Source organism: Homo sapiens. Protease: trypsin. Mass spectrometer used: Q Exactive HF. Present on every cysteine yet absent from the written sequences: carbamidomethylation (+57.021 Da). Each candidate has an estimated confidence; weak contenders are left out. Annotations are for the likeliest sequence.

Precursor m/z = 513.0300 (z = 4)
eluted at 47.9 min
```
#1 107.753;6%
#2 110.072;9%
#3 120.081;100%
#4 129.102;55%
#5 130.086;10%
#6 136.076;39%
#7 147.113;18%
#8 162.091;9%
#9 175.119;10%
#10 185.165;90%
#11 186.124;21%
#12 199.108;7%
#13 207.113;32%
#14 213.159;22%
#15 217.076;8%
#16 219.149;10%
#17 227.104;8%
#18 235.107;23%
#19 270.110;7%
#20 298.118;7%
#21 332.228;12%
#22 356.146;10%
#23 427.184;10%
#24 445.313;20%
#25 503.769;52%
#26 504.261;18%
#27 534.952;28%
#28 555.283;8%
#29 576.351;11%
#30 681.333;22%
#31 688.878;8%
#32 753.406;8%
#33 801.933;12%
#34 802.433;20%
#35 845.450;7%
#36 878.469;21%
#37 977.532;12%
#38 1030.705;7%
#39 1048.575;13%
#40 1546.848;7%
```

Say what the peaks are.
immonium F (120.081), y1-H2O (129.102), y1-NH3 (130.086), y1 (147.113), a2 (185.165), int(GK) (186.124), int(PE-CO) (199.108), int(FS-CO) (207.113), b2 (213.159), int(PE) (227.104), int(FS) (235.107), y3 (332.228), int(PEE) (356.146), int(PEEA) (427.184), y4 (445.313), y15+++ (534.952), y5 (576.351), y13++ (688.878), y14++ (753.406), y15++ (801.933), y15++ isotope (802.433), y16++ (845.450), y8 (878.469), y9 (977.532), y10 (1048.575)

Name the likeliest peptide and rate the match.
IVFSPEEAKAVSSQMIGKK
Estimated confidence: 99%
Alternatives: none in contention

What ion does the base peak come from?
The identity of the m/z 120.081 peak is immonium F: the immonium ion of phenylalanine.

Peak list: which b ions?
b2.